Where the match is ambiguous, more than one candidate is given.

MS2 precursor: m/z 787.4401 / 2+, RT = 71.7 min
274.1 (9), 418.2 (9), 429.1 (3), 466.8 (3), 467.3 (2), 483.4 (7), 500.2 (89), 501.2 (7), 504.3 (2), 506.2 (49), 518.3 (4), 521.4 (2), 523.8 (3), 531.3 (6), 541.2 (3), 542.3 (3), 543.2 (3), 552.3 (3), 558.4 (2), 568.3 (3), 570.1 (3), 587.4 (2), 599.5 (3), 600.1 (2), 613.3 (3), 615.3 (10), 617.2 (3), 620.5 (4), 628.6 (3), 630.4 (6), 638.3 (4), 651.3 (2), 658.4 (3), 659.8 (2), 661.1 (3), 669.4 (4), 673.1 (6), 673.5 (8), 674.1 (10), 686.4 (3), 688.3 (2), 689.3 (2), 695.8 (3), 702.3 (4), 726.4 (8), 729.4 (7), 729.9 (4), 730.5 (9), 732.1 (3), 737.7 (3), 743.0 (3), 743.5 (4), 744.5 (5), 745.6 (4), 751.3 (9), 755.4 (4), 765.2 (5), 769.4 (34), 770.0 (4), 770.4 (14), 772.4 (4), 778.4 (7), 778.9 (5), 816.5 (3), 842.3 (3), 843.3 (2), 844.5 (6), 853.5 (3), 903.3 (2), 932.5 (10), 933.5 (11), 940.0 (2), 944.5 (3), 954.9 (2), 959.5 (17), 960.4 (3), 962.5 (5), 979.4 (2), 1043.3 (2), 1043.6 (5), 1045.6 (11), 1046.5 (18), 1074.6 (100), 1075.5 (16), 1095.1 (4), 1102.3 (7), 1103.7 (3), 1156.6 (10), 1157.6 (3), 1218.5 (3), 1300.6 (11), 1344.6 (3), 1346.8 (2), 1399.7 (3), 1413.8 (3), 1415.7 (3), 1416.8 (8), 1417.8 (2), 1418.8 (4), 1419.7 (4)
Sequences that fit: {"[TMTpro]-ILVVDDDPEVR": "99%"}
Molecular formula: C63[13C]7H117N15[15N]2O23; Calculated monoisotopic mass: 1572.8684 Da; Precursor mass error: -1.7 ppm; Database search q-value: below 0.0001; Order not fixed by the main ion series: P8-E9
Fragment ions:
m/z 274.1: y2
m/z 418.2: b1
m/z 500.2: y4
m/z 501.2: y4 M+1
m/z 531.3: b2
m/z 615.3: y5
m/z 630.4: b3
m/z 729.4: b4
m/z 730.5: y6
m/z 844.5: b5
m/z 944.5: y8
m/z 959.5: b6
m/z 960.4: b6 M+1
m/z 1046.5: a7
m/z 1074.6: b7
m/z 1075.5: b7 M+1
m/z 1156.6: y10
m/z 1157.6: y10 M+1
m/z 1300.6: b9
m/z 1399.7: b10

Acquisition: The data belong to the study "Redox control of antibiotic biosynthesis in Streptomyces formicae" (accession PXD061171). The sample was obtained from Streptomyces formicae. Recorded for this sample: material: whole-cell biomass; medium: SFM agar; time: 5 days growth. The proteins underwent trypsin digestion. Fragment spectra were generated by CID and measured on Orbitrap Eclipse. The fragment scans are low resolution (about ±0.5 m/z).